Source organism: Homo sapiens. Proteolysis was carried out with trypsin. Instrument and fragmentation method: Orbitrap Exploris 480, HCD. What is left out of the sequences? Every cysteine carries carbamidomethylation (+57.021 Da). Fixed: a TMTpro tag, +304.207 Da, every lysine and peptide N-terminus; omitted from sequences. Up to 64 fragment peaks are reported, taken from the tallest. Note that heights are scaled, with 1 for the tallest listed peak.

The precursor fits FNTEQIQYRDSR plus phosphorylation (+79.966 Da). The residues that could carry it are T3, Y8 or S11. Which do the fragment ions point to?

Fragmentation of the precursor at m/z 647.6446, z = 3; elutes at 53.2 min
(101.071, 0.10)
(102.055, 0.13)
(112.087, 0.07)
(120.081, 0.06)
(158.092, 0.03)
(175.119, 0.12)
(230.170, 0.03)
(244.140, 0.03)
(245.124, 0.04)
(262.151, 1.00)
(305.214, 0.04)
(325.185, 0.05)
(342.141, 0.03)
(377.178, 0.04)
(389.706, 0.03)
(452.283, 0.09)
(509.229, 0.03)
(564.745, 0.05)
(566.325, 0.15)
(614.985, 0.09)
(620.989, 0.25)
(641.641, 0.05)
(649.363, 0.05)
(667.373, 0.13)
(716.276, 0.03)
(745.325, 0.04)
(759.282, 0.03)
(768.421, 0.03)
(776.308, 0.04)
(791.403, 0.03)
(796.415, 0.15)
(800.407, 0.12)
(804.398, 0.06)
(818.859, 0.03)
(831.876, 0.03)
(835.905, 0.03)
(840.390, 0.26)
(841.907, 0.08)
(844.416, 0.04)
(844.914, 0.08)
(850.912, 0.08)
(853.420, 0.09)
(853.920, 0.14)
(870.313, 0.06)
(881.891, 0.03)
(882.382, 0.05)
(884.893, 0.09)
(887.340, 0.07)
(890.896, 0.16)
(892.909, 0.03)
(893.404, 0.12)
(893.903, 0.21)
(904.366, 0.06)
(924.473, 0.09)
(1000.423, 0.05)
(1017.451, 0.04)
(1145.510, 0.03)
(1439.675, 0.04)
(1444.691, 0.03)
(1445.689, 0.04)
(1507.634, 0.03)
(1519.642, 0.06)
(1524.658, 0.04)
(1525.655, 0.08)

Compatible with y2 at 262.151, y3 at 377.178 and b10(2+) at 840.390: Y8. Not compatible: S11. Localization to Y8 is in line with b3 at 667.373, b4 at 796.415 and b5 at 924.473; localization to T3 is not. Site: Y8. Peptide: FNTEQIQY[Phospho]RDSR.

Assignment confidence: 99%
Identified fragments:
y1 +R: 175.119
y2 +S: 262.151
y3 +D: 377.178
y5 +Y[Phospho]R: 776.308
y6 +Q: 904.366
y7 +I: 1017.451
y7(2+): 509.229
y8 +Q: 1145.510
y11(2+) +NTE: 745.325
b1 +F: 452.283
b2 +N: 566.325
b3 +T: 667.373
b4 +E: 796.415
b5 +Q: 924.473
b10(2+): 840.390
y1-NH3: 158.092
y2-H2O: 244.140
y2-NH3: 245.124
y5-NH3: 759.282
y6-NH3: 887.340
y7-NH3: 1000.423
y8-NH3(2+): 564.745
b3-H2O: 649.363
b10-NH3(2+): 831.876
a4: 768.421
parent-H3PO4(3+): 614.985
parent-H2O(3+): 641.641
imm(Q): 101.071
imm(E): 102.055
imm(R-NH3): 112.087
imm(F): 120.081
whole tag: 305.214